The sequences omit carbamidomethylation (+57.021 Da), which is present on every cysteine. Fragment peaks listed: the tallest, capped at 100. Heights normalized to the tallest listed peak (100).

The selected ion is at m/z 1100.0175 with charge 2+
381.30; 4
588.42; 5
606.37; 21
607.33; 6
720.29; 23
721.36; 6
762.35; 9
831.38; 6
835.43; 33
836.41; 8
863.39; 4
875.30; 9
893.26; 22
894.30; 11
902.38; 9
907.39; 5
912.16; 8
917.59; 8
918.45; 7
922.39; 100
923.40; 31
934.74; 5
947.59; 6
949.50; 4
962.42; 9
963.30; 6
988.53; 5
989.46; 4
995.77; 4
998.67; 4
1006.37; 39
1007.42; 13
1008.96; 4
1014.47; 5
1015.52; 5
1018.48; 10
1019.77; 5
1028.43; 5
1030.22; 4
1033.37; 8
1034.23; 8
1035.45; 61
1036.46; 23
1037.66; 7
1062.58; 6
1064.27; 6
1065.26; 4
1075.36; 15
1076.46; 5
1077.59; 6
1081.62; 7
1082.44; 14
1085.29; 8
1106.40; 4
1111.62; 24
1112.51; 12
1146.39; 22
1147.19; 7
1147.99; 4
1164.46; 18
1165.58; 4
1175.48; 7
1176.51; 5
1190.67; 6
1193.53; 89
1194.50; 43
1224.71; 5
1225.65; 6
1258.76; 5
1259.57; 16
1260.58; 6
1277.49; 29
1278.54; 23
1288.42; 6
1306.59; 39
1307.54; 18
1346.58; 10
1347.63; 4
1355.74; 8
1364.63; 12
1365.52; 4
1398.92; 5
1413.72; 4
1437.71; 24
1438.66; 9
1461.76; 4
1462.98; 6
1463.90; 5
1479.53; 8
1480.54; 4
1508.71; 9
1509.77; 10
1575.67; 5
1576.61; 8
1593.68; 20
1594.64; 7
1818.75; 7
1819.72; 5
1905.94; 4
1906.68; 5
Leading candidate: VFEGEEAMLSALSDNPQSFK (99%)
Mods: none
Molecular formula: C96H147N23O34S
Precursor mass error: +0.1 ppm
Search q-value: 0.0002
Species: Ceratopteris richardii
Residues the ladder does not order: V1-E6, P16-Q17, F19-K20
Peak annotations:
y3 381.30
y5 606.37
y6 720.29
y7 835.43
y8 922.39
y9 1035.45
y10 1106.40
y11 1193.53
y12 1306.59
y13 1437.71
y14 1508.71
b7 762.35
b8 893.26
b9 1006.37
b11 1164.46
b12 1277.49
b13 1364.63
b14 1479.53
b15 1593.68
b17 1818.75
b18 1905.94
y9-NH3 1018.48
y11-H2O 1175.48
b8-H2O 875.30
b9-H2O 988.53
b10-H2O 1075.36
b11-H2O 1146.39
b12-H2O 1259.57
b13-H2O 1346.58
b15-H2O 1575.67
b15-NH3 1576.61
y5+i 607.33
y6+i 721.36
y7+i 836.41
b8+i 894.30
y8+i 923.40
b9-H2O+i 989.46
b9+i 1007.42
y9+i 1036.46
b10-H2O+i 1076.46
b11-H2O+i 1147.19
b11+i 1165.58
y11+i 1194.50
b12-H2O+i 1260.58
b12+i 1278.54
y12+i 1307.54
b13-H2O+i 1347.63
b13+i 1365.52
y13+i 1438.66
b14+i 1480.54
y14+i 1509.77
b15+i 1594.64
b17+i 1819.72

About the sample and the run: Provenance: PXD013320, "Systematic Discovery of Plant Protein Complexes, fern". Organism(s): Ceratopteris richardii. The digest was prepared with trypsin. The spectra were recorded on Orbitrap Fusion. Fragment tolerance: 0.5 m/z.